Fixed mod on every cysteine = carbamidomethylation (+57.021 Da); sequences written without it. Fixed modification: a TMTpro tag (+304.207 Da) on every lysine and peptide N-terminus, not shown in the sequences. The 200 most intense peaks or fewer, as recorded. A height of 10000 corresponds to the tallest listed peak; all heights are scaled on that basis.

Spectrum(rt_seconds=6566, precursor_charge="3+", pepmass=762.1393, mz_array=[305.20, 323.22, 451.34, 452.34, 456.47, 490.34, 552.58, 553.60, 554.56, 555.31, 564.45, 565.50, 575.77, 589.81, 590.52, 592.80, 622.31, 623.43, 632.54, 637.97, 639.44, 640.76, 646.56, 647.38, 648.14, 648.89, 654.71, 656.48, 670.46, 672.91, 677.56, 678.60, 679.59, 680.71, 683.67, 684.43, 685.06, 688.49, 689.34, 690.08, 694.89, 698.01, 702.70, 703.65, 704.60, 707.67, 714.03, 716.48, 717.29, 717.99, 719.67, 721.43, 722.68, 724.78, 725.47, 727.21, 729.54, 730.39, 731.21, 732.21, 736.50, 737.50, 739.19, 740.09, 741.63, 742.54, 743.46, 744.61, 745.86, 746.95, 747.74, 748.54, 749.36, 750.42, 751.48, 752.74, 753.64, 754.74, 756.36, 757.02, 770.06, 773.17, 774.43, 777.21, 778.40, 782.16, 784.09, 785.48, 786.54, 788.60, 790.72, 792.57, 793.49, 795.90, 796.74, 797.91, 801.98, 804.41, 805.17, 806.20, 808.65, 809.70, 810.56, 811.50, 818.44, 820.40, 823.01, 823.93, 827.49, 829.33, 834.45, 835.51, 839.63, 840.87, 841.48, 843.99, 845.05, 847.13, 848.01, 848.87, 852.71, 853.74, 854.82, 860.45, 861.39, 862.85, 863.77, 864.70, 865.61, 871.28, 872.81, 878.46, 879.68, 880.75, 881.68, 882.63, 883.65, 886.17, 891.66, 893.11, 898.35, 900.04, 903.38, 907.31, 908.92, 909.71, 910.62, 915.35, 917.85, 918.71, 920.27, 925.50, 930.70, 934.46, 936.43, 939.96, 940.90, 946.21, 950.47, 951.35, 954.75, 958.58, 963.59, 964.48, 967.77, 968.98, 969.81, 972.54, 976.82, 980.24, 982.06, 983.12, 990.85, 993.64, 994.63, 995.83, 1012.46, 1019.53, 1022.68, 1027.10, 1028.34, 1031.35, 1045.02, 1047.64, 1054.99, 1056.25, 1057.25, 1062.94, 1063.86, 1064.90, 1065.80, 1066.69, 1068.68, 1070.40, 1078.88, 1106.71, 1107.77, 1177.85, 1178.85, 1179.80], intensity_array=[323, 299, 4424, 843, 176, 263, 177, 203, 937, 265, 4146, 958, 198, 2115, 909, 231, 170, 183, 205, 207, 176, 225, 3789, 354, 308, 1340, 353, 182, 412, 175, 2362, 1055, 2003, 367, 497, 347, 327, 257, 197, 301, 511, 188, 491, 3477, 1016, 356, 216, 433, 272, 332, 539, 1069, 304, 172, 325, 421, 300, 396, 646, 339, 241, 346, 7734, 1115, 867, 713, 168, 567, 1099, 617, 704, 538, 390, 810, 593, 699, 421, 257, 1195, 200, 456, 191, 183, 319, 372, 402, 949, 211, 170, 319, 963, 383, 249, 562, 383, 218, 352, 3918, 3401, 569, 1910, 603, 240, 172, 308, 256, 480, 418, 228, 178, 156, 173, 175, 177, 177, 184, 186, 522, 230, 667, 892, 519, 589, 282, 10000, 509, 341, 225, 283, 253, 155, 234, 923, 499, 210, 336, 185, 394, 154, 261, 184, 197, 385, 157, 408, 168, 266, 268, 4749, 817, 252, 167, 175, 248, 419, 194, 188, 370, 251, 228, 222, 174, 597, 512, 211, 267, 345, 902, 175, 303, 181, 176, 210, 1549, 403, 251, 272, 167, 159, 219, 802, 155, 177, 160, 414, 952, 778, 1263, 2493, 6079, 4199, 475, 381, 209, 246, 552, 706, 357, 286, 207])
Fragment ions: 451.34 = y1 | 564.45 = y2 | 677.56 = y3 | 808.65 = y4 | 879.68 = y5 | 993.64 = y6 | 1106.71 = y7 | 1177.85 = y8 | 737.50 = b1 | 865.61 = b2 | 1107.77 = b4 | 554.56 = b4++ | 646.56 = b6++ | 703.65 = b7++ | 739.19 = b8++ | 804.41 = b9++ | 861.39 = b10++ | 917.85 = b11++ | 589.81 = b5++ or y8++ | 756.36 = prec-H2O+++ | 452.34 = y1 13C | 565.50 = y2 13C | 678.60 = y3 13C | 809.70 = y4 13C | 880.75 = y5 13C | 994.63 = y6 13C
Candidates, best first:
  KQNQALNAMLIK: 0.99
Mods: only the fixed ones; Error: +1.8 ppm; Taxon: Homo sapiens; Order not shown by the fragments: N3-Q4

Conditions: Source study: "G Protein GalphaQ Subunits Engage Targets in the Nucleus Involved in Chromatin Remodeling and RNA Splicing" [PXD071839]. The sample was taken from Homo sapiens. The protein sample was treated with trypsin for digestion. The mass spectrometer used was Orbitrap Fusion, with CID as the fragmentation method. MS2 resolution: low (0.5 m/z tolerance).